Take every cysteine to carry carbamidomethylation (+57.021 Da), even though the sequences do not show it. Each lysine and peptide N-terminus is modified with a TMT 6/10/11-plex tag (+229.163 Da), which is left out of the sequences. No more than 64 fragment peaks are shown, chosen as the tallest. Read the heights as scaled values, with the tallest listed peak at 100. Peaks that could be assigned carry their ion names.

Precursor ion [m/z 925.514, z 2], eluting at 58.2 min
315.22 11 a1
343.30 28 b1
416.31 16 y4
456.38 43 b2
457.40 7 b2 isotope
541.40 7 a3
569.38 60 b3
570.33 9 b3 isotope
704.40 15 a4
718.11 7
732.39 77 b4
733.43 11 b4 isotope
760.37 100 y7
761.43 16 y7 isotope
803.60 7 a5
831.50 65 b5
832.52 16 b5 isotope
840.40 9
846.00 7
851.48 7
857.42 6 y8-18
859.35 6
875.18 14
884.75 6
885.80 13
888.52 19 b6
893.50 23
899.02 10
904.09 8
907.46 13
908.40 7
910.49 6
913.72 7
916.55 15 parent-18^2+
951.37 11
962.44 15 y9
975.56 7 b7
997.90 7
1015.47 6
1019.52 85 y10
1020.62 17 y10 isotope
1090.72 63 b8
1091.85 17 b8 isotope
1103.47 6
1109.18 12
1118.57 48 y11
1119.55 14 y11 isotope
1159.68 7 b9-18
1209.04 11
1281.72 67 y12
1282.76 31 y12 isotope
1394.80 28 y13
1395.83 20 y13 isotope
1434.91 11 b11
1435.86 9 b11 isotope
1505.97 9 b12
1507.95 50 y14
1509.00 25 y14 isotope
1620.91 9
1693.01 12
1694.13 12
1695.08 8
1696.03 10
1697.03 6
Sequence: ILLYVGSDSQEALGR - 99%
Modifications: only the fixed ones; Theoretical neutral mass: 1849.0148 Da; Matched intensity: 81%; Cleavages seen: 10 of 14; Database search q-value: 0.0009; Protein: Biotin--protein ligase (HLCS, P50747); Location: 164-178; Species: Homo sapiens; Peptide ends: one end was not made by the enzyme

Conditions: Sample: Homo sapiens. Sample details: material: cells (streptavidin-enriched proximity-labeled proteins); genotype: doxycycline-inducible AT1R-APEX overexpression; extract: biotin-streptavidin enrichment; method: TMT multiplexed labeling, Orbitrap. Protease used: trypsin. Precursor fragmentation: CID. Fragment tolerance: 0.5 m/z.